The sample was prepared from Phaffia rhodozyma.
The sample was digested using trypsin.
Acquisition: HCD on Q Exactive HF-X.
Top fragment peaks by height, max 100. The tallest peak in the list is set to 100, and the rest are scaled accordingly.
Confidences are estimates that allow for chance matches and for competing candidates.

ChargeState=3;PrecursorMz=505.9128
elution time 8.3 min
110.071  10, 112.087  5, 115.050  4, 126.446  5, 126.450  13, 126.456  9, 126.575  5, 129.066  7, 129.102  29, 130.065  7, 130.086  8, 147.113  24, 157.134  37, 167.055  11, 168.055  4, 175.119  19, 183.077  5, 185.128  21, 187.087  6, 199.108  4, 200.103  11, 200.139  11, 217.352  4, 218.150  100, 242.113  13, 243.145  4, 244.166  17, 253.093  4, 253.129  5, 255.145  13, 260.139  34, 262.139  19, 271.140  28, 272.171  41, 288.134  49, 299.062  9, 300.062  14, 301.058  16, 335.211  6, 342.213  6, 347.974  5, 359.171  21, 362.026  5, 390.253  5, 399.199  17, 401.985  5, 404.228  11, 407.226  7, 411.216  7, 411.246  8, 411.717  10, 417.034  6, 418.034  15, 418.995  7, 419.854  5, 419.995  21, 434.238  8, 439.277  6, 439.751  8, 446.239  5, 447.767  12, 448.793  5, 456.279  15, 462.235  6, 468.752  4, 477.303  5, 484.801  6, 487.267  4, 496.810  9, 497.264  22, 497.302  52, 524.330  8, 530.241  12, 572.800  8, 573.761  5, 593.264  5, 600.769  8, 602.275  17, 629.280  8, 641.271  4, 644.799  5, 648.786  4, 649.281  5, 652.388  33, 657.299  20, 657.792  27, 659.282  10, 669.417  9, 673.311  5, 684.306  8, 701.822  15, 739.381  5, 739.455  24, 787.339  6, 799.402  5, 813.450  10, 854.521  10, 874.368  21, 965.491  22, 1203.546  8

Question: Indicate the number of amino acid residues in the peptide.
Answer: 12 amino acid residues.

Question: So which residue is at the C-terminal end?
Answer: Residue: lysine (K).

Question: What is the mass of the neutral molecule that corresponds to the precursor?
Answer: The neutral mass is 1514.717 Da, from (m/z − 1.00728) × 3.

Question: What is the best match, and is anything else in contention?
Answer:
* LAQSK(gg)SQEMHDK [almost certain]

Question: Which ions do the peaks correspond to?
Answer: 110.07 is immonium H | 129.10 is y1-H2O | 130.09 is y1-NH3 | 147.11 is y1 | 157.13 is a2 | 185.13 is b2 | 200.10 is y3++ | 262.14 is y2 | 399.20 is y3 | 530.24 is y4 | 593.26 is y9-H2O++ | 602.28 is y9++ | 641.27 is y5-H2O | 657.30 is y10-H2O++ | 657.79 is y10-NH3++ | 659.28 is y5 | 701.82 is y11++ | 787.34 is y6 | 874.37 is y7 | 1203.55 is y9

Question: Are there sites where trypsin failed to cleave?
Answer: None present.

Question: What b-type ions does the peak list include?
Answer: b2.